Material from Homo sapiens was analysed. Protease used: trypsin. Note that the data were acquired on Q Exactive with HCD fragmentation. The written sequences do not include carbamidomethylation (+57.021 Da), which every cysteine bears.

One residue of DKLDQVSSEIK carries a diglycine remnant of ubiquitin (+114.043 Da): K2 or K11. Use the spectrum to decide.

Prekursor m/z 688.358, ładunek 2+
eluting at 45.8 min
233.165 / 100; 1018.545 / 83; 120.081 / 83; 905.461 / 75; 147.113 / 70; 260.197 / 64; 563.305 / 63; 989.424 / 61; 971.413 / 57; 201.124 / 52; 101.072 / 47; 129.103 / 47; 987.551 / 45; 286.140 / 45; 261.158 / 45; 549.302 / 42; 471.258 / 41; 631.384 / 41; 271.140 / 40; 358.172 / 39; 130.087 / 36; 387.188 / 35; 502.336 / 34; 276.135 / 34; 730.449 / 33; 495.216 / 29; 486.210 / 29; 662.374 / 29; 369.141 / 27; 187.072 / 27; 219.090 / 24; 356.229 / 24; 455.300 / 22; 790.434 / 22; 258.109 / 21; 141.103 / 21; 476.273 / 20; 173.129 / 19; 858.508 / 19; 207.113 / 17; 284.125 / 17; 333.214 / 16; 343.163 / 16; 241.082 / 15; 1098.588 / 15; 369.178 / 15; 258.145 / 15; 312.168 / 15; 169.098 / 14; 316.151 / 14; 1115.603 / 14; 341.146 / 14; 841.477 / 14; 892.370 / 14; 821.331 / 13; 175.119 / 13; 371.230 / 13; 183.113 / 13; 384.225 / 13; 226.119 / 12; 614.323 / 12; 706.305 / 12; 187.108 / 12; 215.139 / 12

It is on K2, making the peptide DK[GG]LDQVSSEIK. The ion evidence from y1 at 147.113, y8 at 905.461 and y9 at 1018.545 matches a modified K2 and not a modification on K11.

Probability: 99%
Peak labels:
* 101.072 = immonium Q
* 129.103 = y1-H2O
* 130.087 = y1-NH3
* 147.113 = y1
* 260.197 = y2
* 341.146 = b2-NH3
* 343.163 = int DQV
* 358.172 = b2
* 371.230 = y3-H2O
* 471.258 = b3
* 476.273 = y4
* 563.305 = y5
* 662.374 = y6
* 790.434 = y7
* 905.461 = y8
* 1018.545 = y9